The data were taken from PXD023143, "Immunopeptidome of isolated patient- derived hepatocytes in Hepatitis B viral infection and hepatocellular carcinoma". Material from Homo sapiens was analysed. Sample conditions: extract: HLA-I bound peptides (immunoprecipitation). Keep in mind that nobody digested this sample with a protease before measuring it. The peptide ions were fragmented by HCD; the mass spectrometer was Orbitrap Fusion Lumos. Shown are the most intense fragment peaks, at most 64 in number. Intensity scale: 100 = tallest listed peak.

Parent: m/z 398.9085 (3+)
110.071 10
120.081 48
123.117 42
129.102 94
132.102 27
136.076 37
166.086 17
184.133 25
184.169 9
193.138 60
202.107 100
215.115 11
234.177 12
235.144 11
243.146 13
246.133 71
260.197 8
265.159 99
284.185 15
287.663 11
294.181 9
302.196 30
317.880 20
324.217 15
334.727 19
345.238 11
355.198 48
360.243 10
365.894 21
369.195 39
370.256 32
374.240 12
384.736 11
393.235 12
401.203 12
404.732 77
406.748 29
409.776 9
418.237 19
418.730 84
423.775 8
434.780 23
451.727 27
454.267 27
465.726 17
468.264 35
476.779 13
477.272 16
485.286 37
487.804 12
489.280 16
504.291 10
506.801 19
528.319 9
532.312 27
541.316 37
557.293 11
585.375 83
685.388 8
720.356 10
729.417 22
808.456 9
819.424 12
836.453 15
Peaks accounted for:
| m/z | ion |
|---|---|
| 132.102 | y1 |
| 260.197 | y2 |
| 287.663 | b4^2+ |
| 369.195 | b5^2+ |
| 836.453 | b6 |
| 418.730 | b6^2+ |
| 468.264 | b7^2+ |
| 532.312 | b8^2+ |
| 557.293 | b4-NH3 |
| 720.356 | b5-NH3 |
| 819.424 | b6-NH3 |
| 808.456 | a6 |
| 393.235 | p-NH3^3+ |
| 120.081 | imm F |
| 136.076 | imm Y |
Sequence: RRFNYVVKL
Match probability: 0.99
Runners-up: none found
Explained intensity: 22%; Backbone bonds with an ion: 5 of 8; Measured neutral mass: 1193.704 Da; Residues the ladder does not order: R1-N4